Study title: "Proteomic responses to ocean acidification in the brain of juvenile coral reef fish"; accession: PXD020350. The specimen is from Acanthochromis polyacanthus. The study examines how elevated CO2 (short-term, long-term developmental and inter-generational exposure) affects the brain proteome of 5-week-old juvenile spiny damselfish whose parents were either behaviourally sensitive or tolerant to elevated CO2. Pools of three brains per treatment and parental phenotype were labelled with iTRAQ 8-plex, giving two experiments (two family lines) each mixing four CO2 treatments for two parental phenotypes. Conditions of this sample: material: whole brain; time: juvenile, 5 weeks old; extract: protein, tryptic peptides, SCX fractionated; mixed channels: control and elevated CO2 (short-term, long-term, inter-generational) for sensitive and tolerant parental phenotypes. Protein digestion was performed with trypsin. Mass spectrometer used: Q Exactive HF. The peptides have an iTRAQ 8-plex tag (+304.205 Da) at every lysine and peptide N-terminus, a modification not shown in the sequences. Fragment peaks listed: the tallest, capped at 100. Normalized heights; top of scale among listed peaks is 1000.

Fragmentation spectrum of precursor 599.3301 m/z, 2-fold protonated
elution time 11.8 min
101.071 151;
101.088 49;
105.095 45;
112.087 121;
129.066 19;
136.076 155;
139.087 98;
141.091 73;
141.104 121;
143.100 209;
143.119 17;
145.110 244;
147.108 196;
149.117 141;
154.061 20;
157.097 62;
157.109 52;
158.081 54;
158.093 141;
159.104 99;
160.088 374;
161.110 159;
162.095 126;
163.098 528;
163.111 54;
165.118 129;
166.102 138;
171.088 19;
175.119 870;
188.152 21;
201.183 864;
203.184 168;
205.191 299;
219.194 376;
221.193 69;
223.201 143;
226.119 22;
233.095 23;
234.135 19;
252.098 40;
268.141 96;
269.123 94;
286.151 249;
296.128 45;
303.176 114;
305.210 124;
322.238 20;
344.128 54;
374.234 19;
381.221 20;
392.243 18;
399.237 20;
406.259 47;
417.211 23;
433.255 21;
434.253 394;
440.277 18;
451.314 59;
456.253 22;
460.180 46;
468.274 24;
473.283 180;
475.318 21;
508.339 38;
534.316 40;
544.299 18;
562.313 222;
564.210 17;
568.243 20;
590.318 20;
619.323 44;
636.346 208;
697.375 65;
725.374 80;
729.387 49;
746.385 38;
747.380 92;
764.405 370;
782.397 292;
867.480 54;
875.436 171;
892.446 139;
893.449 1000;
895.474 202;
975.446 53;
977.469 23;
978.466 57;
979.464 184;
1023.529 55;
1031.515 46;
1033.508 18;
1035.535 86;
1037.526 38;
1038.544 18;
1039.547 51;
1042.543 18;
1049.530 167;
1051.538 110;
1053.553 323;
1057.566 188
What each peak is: imm Q at 101.071; imm R-NH3 at 112.087; imm Y at 136.076; y1-H2O at 157.109; y1-NH3 at 158.093; y1 at 175.119; y2-NH3 at 286.151; y2 at 303.176; tag ion at 305.210; y3-NH3 at 399.237; a1 at 406.259; b1 at 434.253; y4-NH3 at 456.253; y4 at 473.283; a2 at 534.316; b2-H2O at 544.299; b2 at 562.313; p-H2O++ at 590.318; y5-NH3 at 619.323; y5 at 636.346; a3 at 697.375; b3 at 725.374; y6-NH3 at 747.380; y6 at 764.405; b4 at 782.397; b5 at 895.474; b6 at 1023.529
Call: EQYGIQR
Confidence: confident, 99%
Modified residues: only the fixed ones; Calculated mass: 1196.6456 Da; Precursor mass error: +0.0 ppm; Bond coverage: 6 of 6; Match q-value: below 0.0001; Precursor neutral mass: 1196.646 Da